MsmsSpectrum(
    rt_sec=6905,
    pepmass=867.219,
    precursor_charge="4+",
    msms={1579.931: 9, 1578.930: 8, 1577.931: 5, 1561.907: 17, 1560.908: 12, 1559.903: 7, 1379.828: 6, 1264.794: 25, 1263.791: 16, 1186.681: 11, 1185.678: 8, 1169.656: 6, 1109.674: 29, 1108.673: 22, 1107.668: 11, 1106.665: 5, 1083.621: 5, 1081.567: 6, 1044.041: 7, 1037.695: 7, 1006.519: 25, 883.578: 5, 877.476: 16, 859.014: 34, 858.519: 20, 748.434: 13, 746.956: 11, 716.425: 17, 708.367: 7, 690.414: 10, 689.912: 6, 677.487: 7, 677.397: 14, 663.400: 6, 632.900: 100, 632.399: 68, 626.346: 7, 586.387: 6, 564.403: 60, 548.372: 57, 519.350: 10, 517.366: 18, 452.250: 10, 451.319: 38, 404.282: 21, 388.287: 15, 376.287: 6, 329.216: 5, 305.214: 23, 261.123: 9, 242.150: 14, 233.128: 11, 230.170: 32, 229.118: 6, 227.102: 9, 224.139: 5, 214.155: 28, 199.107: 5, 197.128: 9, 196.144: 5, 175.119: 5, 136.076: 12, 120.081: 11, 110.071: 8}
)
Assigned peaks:
| m/z | ion |
|---|---|
| 120.081 | immonium F |
| 136.076 | immonium Y |
| 305.214 | tag ion |
| 376.287 | a1 |
| 404.282 | b1 |
| 451.319 | y1 |
| 517.366 | b2 |
| 564.403 | y2 |
| 677.397 | b3 |
| 677.487 | y3 |
| 708.367 | int. C[+57.0215]K[+304.2071]D |
| 748.434 | b4 |
| 877.476 | b5 |
| 1006.519 | b6 |
| 1044.041 | b12^2 |
| 1081.567 | int. PYIC[+57.0215]K[+304.2071]D |
Likeliest peptide: [+304.2071]-VIC[+57.0215]AEEPYIC[+57.0215]K[+304.2071]DFPETNNILK[+304.2071]
Probability: 99%
Alternatives: none
Molecular formula: C137[13C]21H252N30[15N]6O45S2; Monoisotopic mass: 3464.8505 Da; Matched intensity: 27%; Bonds covered: 10 of 20; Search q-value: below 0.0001; Organism: Homo sapiens; Order not fixed by the main ion series: P7-D12, F13-N18

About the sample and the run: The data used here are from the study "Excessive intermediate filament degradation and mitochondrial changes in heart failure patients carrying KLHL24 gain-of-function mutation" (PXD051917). This sample is of Homo sapiens origin. enzyme=trypsin. Spectra were recorded on Orbitrap Exploris 480 using HCD fragmentation.